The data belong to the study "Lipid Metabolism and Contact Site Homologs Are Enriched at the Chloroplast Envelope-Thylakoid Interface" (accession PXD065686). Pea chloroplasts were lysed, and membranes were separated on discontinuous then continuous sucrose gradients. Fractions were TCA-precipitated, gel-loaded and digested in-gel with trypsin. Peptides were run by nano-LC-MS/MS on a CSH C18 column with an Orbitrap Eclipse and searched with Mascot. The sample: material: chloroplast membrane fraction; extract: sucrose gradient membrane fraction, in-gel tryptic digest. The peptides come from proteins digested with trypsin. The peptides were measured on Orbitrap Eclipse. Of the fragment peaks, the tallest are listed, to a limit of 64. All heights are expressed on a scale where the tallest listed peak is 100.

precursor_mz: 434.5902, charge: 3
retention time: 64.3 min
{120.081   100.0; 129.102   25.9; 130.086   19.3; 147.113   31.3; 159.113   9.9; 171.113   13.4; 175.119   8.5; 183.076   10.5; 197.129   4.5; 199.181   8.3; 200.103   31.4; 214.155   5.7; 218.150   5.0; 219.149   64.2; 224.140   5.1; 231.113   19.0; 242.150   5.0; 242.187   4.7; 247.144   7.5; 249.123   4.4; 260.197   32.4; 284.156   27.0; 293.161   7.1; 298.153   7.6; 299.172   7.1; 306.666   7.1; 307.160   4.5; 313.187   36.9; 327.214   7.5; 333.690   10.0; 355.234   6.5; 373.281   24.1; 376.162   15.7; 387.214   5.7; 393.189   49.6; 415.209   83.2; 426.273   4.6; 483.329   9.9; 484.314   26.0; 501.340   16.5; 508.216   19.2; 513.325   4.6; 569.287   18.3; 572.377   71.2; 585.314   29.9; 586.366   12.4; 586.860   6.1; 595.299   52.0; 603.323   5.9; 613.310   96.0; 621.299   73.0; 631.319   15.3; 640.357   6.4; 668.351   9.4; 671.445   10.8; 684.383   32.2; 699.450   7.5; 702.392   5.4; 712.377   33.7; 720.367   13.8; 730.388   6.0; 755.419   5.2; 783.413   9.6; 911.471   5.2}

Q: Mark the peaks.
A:
ion	m/z
F immonium	120.081
b5-H2O+	613.310
b3-H2O+	415.209
y5+	572.377
internal AQL	313.187
b6-H2O+	712.377
y2+	260.197
internal AQ	200.103
y1+	147.113
y4-NH3+	484.314
y1-H2O+	129.102
y3+	373.281
y1-NH3+	130.086
y4+	501.340
b5+	631.319
internal VA	171.113
y6+	671.445
y4-H2O+	483.329
b7-H2O+	783.413
internal VAQ	299.172
internal QLL	355.234
y10++	586.860
b6+	730.388
a5+	603.323
internal QL-CO	214.155
a6+	702.392
b8-H2O+	911.471
internal QL	242.150
y2-H2O+	242.187
y8-H2O++	426.273
y9++	513.325
b5-H2O++	307.160
a2+	249.123

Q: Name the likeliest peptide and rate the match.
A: EFRPTVAQLLK
P(correct): 0.99